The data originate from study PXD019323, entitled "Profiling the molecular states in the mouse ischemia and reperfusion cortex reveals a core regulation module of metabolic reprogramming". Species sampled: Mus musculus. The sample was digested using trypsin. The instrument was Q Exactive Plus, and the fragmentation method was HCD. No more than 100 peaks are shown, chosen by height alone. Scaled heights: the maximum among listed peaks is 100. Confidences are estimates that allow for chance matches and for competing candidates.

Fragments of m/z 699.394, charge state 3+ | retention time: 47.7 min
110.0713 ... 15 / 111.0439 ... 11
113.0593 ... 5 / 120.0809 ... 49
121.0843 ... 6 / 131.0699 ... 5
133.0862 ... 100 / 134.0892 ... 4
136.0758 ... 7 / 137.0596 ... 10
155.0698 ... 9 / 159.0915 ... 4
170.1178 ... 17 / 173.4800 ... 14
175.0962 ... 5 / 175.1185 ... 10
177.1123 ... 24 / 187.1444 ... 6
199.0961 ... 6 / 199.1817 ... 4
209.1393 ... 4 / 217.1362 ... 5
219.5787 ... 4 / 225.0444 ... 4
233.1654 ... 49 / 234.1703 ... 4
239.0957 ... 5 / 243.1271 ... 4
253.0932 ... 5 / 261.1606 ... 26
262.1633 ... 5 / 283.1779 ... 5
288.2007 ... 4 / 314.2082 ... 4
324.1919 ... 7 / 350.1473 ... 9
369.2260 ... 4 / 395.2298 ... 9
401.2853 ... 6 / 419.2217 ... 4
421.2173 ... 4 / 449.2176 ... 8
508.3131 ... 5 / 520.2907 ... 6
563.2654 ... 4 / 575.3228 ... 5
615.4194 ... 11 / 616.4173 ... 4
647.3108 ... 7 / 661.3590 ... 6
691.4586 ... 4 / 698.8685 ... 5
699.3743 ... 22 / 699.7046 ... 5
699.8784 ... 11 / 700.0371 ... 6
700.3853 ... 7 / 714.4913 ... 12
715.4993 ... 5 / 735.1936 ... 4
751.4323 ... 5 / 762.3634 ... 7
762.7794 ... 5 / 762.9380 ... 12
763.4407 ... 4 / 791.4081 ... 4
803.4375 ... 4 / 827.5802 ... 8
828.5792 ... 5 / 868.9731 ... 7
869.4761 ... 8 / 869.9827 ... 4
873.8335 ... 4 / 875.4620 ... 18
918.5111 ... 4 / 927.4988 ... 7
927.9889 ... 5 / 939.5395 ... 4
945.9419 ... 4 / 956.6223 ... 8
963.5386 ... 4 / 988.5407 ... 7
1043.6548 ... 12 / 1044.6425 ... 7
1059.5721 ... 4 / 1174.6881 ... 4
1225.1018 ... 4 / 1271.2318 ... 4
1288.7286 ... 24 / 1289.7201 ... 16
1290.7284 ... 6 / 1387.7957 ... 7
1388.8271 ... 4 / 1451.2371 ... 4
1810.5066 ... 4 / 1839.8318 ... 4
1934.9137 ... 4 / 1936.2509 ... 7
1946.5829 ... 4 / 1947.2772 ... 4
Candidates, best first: {"FLVPDHVNMSELVK[hydroxyisobutyryl]IIR": "90%"}
Mods: hydroxyisobutyrylation on K14
Chemical formula: C96H158N24O26S
Calculated mass: 2095.1500 Da
Matched intensity: 38%
Backbone bonds with an ion: 14 of 16
Protein's organism: Mus musculus
Precursor neutral mass: 2095.160 Da
Order not shown by the fragments: F1-L2, P4-D5
Assignments:
- 175.12: y1 +R
- 288.20: y2 +I
- 401.29: y3 +I
- 615.42: y4 +K[hydroxyisobutyryl]
- 714.49: y5 +V
- 827.58: y6 +L
- 956.62: y7 +E
- 1043.65: y8 +S
- 1174.69: y9 +M
- 1288.73: y10 +N
- 1387.80: y11 +V
- 762.94: y12^2 +H
- 868.97: y14^2 +PD
- 918.51: y15^2 +V
- 261.16: b2 +FL
- 233.17: a2
- 350.15: int(PDH)
- 449.22: int(VPDH)
- 110.07: imm H
- 120.08: imm F
- 121.08: imm F+i
- 234.17: a2+i
- 262.16: b2+i
- 616.42: y4+i
- 715.50: y5+i
- 763.44: y12^2+i
- 828.58: y6+i
- 869.48: y14^2+i
- 869.98: y14^2+2i